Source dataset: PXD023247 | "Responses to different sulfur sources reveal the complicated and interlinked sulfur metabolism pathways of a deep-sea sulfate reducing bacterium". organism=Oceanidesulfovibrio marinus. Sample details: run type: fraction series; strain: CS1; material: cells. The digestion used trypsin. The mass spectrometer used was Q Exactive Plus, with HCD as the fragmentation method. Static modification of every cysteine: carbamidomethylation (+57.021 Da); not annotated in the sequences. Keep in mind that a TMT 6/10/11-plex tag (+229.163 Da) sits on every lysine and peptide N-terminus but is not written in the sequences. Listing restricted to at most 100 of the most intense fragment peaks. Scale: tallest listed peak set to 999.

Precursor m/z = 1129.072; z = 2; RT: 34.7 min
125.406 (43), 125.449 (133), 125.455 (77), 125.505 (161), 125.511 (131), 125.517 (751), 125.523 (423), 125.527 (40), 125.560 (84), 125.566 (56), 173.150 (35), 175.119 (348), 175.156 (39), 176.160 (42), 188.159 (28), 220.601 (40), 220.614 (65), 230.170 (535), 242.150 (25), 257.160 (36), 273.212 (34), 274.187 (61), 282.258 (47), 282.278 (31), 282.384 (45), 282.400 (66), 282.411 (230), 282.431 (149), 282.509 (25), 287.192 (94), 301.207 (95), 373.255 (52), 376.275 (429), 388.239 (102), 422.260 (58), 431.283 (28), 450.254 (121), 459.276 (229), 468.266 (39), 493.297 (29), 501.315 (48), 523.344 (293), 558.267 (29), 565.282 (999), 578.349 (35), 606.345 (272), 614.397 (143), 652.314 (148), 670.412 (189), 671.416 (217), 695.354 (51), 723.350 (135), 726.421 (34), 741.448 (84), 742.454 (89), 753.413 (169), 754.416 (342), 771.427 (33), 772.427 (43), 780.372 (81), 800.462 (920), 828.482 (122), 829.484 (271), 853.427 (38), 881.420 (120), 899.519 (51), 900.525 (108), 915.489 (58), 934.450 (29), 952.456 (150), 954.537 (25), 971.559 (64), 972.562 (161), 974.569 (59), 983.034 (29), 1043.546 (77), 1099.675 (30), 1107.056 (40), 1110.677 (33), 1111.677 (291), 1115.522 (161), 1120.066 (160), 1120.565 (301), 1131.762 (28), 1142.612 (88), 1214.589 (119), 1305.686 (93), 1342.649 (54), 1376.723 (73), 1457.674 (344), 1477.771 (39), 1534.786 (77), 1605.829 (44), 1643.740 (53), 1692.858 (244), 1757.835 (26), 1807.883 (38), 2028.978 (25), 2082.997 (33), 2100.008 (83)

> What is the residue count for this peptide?
The peptide is 19 residues long.

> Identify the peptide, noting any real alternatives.
GYDSAGTAYVQDGELQVVR [0.99]

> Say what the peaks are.
y1+: 175.119
y2+: 274.187
y3+: 373.255
y4+: 501.315
y5+: 614.397
y7+: 800.462
y8+: 915.489
y9+: 1043.546
y10+: 1142.612
y11+: 1305.686
y12+: 1376.723
y13+: 1477.771
y14+: 1534.786
y15+: 1605.829
y16+: 1692.858
y17+: 1807.883
b1+: 287.192
b2+: 450.254
b3+: 565.282
b4+: 652.314
b5+: 723.350
b6+: 780.372
b7+: 881.420
b8+: 952.456
b9+: 1115.522
b10+: 1214.589
b11+: 1342.649
b12+: 1457.674
b14+: 1643.740
y2-NH3+: 257.160
y6-NH3+: 726.421
b8-H2O+: 934.450
a2+: 422.260
a5+: 695.354
a7+: 853.427
precursor-H2O++: 1120.066
precursor-NH3++: 1120.565
internal LQ: 242.150
tag ion: 230.170